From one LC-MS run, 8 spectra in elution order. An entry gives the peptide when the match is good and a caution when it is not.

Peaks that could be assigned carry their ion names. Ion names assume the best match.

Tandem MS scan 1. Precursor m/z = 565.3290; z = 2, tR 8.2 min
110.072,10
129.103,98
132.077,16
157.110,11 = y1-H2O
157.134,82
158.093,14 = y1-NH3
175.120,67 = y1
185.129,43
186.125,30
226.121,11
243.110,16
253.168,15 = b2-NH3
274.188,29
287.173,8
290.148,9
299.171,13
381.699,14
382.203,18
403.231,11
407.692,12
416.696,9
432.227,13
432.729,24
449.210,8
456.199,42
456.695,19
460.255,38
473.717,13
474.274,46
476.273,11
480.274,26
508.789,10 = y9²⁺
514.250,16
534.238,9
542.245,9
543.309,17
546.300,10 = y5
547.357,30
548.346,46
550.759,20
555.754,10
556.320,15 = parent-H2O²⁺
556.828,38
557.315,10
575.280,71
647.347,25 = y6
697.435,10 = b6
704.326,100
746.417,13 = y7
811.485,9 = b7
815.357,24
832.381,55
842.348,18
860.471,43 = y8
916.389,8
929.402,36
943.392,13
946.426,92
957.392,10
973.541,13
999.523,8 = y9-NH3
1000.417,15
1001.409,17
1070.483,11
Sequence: IRNVTINSGR (90%)
Calculated monoisotopic mass: 1128.6364 Da
Neutral mass: 1128.643 Da
Further peaks fit a co-eluting peptide: ALNQEDGEVR (2+, m/z 565.78): b2 185.129, y2 274.188, b3 299.171, y3 403.231, y4 460.255, y5 575.280, y6 704.326, y7 832.381, y8 946.426

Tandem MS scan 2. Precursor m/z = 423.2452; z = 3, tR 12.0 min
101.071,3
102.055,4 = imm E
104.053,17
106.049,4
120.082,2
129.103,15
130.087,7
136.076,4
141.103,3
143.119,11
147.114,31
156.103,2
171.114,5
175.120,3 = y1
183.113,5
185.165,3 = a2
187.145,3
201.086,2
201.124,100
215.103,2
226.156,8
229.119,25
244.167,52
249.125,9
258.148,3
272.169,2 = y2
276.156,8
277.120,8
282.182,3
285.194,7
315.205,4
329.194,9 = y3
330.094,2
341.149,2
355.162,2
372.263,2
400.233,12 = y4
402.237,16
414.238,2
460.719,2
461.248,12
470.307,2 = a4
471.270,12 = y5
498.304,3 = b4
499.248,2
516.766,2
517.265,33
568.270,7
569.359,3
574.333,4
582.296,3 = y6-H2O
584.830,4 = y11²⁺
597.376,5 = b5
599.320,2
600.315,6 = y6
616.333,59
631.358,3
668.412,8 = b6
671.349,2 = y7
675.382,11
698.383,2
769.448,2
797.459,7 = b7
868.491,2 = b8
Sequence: VLREVAEAAGPR (90%)
Calculated monoisotopic mass: 1266.7044 Da
From protein: Farnesyl diphosphate synthase (DEACI_2516, A0A8S0XC72)
Taxon: Acididesulfobacillus acetoxydans
Neutral mass: 1266.714 Da

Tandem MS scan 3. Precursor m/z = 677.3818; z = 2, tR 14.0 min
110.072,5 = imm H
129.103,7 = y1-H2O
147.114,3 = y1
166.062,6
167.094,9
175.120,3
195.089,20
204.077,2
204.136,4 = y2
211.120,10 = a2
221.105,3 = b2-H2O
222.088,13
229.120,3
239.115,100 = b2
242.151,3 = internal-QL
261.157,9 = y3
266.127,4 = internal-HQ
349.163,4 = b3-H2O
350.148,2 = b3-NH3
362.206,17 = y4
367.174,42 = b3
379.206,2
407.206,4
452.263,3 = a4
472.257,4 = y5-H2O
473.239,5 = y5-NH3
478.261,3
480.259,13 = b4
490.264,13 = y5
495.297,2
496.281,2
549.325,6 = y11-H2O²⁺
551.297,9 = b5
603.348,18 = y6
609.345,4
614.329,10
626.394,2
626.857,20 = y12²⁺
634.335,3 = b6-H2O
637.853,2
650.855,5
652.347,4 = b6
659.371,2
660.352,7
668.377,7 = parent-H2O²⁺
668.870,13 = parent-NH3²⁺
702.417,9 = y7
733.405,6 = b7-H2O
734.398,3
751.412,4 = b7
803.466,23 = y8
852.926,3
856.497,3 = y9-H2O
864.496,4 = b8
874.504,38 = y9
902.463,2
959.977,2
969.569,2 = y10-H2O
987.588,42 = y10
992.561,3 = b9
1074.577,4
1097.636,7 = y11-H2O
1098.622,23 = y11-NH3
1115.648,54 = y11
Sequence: THQLATVLQTGGK (99%)
Calculated monoisotopic mass: 1352.7412 Da
From protein: Twitching mobility protein (DEACI_1537, A0A8S0WP09)
Taxon: Acididesulfobacillus acetoxydans
Neutral mass: 1352.749 Da

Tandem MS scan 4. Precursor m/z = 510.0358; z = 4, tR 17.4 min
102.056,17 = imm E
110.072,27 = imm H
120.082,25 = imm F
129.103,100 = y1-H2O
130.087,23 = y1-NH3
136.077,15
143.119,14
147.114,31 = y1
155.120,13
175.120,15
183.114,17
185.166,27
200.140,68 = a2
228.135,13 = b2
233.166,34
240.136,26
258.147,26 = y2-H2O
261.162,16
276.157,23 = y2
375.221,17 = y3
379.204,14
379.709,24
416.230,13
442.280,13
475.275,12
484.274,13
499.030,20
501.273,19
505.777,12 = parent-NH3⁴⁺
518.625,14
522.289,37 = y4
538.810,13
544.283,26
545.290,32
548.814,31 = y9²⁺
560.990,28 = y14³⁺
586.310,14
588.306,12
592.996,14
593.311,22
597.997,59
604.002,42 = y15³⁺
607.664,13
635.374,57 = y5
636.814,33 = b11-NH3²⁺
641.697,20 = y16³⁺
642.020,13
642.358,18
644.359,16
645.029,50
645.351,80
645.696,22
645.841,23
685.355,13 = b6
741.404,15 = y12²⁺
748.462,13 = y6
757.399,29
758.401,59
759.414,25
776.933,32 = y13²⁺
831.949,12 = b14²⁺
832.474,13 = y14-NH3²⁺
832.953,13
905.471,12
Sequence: NLEKAEQKPNHILFVEK (99%)
Calculated monoisotopic mass: 2036.1055 Da
From protein: DsrE/DsrF-like family (DEACI_2621, A0A8S0WZK7)
Taxon: Acididesulfobacillus acetoxydans
Neutral mass: 2036.114 Da

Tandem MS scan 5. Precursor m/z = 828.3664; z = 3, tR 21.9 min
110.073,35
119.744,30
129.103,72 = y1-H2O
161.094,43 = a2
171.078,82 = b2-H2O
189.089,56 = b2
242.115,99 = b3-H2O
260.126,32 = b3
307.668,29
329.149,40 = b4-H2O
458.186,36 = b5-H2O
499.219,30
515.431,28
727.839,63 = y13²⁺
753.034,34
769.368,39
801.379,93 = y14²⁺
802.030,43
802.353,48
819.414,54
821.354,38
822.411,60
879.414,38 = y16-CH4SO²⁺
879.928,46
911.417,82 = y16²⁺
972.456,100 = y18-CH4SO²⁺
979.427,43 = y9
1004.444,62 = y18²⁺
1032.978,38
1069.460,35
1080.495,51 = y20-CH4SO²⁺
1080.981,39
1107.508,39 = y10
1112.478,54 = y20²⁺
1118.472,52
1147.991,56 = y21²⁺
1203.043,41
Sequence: STASEGEGYFSM[Oxidation]IKGM[Oxidation]DDVNQGK (90%)
Calculated monoisotopic mass: 2482.0628 Da
From protein: Heme-binding protein A (DEACI_0294, A0A8S0W1P5)
Taxon: Acididesulfobacillus acetoxydans
Neutral mass: 2482.077 Da

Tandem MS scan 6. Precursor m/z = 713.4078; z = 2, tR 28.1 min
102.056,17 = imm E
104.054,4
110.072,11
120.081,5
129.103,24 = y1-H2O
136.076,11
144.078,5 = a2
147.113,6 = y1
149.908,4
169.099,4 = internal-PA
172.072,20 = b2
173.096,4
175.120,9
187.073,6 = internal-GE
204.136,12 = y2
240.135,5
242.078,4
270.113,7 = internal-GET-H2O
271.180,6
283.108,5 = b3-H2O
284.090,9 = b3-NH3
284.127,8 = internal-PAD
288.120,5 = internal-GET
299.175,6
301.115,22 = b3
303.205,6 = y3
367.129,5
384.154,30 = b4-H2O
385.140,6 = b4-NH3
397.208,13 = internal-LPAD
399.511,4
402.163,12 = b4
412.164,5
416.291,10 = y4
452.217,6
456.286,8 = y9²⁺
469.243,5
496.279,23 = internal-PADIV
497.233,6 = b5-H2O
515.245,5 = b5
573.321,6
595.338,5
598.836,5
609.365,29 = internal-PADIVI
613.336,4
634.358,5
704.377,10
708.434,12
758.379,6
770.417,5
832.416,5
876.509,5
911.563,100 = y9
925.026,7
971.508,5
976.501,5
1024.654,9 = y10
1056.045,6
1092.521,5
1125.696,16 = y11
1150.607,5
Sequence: NGETLPADIVIVGK (99%)
Calculated monoisotopic mass: 1424.7875 Da
From protein: NADH-dependent phenylglyoxylate dehydrogenase subunit epsilon (DEACI_1091, A0A8S0W288)
Taxon: Acididesulfobacillus acetoxydans
Neutral mass: 1424.801 Da

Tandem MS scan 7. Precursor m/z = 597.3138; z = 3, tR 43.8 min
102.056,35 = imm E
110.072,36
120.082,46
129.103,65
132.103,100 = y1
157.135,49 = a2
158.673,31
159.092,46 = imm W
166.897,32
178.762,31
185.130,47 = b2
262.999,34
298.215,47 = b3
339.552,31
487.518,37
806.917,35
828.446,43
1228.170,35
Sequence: ALLNDSAWAGKAMESLI (60%); else something unlisted (40%)
Neutral mass: 1788.920 Da

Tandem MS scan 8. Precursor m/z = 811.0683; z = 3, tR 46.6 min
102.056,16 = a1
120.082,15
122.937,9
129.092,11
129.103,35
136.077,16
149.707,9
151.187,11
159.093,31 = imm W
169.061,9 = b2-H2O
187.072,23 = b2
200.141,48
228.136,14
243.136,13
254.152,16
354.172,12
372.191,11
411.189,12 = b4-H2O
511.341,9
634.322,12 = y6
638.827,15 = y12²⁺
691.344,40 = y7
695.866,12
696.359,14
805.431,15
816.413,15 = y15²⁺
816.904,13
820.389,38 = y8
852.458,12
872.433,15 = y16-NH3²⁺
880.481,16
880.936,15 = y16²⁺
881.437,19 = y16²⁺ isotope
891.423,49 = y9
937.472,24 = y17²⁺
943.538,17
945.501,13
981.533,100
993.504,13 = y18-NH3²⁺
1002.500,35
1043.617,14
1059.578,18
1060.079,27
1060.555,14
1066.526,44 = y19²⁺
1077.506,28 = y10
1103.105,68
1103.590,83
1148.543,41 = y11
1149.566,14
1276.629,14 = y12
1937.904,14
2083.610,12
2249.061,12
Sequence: EGIEELENQLKAWAEGADSVSR (99%)
Calculated monoisotopic mass: 2430.1663 Da
From protein: Aspartate-semialdehyde dehydrogenase (asd, A0A8S0WH87)
Taxon: Acididesulfobacillus acetoxydans
Neutral mass: 2430.183 Da

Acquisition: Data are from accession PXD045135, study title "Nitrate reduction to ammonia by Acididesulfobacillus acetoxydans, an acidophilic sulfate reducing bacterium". Sampled organism(s): Acididesulfobacillus acetoxydans. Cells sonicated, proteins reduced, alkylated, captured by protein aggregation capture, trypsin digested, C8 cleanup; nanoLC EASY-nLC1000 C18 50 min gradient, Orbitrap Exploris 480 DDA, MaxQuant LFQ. Recorded for this sample: strain: DSM 29876; material: cells; medium: anoxic basal medium with glycerol and yeast extract; time: mid-exponential phase; treatment: sulfate as electron acceptor (20 mM sulfate). The protease here was trypsin. Which instrument and fragmentation? Orbitrap Exploris 480 and HCD.